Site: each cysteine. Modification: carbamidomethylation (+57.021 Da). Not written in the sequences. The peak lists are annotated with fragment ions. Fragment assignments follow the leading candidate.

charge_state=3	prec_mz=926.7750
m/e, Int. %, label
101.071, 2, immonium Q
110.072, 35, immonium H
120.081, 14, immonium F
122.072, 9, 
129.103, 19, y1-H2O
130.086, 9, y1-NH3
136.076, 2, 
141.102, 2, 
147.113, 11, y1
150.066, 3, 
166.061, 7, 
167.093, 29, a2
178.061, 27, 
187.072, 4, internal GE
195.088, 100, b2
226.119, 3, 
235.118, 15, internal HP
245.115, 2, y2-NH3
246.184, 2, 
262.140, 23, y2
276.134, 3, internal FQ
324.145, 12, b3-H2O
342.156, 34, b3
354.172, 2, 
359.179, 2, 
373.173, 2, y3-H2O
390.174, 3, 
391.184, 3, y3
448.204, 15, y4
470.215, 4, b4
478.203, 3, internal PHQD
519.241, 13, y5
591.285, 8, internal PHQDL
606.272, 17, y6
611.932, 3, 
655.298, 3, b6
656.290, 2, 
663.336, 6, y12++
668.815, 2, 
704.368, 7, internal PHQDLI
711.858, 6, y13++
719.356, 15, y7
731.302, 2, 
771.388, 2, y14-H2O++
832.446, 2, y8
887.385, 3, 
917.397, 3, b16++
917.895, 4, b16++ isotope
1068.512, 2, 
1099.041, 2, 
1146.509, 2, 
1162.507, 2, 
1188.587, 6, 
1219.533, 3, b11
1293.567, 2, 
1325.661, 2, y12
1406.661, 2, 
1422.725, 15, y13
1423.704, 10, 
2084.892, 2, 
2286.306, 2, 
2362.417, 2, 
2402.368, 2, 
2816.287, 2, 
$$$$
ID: GHFQNASGCLFHPHQDLILSAGEDK (confidence 0.99)
PTMs: only the fixed ones | Calculated monoisotopic mass: 2777.2980 Da | Precursor mass error: +1.9 ppm | Backbone bonds with an ion: 16 of 24 | From protein: Coatomer subunit alpha (NCU10066, Q7S028) | Protein positions: 257-281 | Species: Neurospora crassa | Stretches of unproven order: G1-H2, N5-A6, S7-F11, H14-D16

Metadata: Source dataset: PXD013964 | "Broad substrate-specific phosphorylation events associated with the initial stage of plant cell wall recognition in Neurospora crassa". The sample was obtained from Neurospora crassa. Conditions of this sample: strain: FGSC 2489; genotype: wild type; medium: Vogel's salts, pre-grown on 2% sucrose; treatment: D-galacturonic acid + L-rhamnose; dose: 1 mM each; time: 2 minute. Proteins were subjected to digestion with trypsin. Tandem mass spectra were obtained on Q Exactive.